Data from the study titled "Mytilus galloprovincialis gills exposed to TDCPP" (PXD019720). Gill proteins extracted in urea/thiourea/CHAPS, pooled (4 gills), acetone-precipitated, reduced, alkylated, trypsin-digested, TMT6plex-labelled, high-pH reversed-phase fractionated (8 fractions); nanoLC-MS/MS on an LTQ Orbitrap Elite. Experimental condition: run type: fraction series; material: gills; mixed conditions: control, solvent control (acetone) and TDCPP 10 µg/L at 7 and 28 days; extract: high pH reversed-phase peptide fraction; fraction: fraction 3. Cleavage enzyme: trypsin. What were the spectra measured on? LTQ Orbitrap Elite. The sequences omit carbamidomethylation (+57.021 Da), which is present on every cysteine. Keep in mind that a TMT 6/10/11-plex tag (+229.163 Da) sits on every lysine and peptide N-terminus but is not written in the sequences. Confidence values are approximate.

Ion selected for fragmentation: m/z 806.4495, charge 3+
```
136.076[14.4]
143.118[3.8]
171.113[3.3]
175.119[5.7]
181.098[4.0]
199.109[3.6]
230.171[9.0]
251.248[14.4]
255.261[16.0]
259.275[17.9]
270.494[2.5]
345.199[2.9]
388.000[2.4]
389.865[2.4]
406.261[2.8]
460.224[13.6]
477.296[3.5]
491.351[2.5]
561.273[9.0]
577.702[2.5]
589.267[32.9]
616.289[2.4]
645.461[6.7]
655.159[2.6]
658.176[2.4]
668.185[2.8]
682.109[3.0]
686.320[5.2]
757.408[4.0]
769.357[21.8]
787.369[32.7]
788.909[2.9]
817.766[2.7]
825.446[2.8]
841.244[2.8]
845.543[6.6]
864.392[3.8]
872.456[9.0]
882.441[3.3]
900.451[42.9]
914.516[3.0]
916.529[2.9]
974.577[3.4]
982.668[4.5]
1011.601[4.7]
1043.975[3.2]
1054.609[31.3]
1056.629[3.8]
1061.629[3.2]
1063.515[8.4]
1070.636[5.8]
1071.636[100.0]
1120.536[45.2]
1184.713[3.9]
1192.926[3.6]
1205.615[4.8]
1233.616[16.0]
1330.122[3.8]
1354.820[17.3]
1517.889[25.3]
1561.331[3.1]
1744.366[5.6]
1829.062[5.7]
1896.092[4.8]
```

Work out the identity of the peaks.
y7 1071.636; b8 1120.536; b6 900.451; b3 589.267; b5 787.369; y7-NH3 1054.609; y11 1517.889; b5-H2O 769.357; y10 1354.820; b9 1233.616; Imm-Y 136.076; b2 460.224; a6 872.456; a3 561.273; cleaved tag 230.171; b7 1063.515; y3 645.461; y5 845.543; y1 175.119; y14 1829.062; b4 686.320; int(PT-H2O) 181.098; y8 1184.713; int(GL-CO) 143.118; int(PT) 199.109; y6 974.577; int(GL) 171.113; b6-H2O 882.441; b1 345.199

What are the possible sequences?
- DDEPTIYGLIPEAEIKR - confident, 99%

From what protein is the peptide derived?
Enkurin (Enkurin, N0E3X2), residues 5 to 21.

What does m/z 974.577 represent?
m/z 974.577, ion y6, the last 6 residues (EAEIKR), charge 1+.